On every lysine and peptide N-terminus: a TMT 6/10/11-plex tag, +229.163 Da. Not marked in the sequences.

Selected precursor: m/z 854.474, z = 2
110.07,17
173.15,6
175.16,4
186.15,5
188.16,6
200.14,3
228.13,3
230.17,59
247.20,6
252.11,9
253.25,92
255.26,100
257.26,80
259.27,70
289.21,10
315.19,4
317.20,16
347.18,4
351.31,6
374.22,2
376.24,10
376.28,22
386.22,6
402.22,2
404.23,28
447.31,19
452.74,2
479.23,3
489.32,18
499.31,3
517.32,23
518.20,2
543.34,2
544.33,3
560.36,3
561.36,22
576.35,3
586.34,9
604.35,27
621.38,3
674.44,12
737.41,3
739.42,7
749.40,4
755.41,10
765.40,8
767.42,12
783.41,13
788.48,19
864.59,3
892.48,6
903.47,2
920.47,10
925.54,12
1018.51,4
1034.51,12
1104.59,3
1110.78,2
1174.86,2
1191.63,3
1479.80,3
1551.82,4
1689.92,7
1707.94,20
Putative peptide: none found

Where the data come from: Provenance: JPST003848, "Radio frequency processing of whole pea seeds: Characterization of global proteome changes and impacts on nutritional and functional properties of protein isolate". Organism: Lathyrus oleraceus subsp. oleraceus. The peptides come from proteins digested with trypsin. Acquisition instrument: Q Exactive.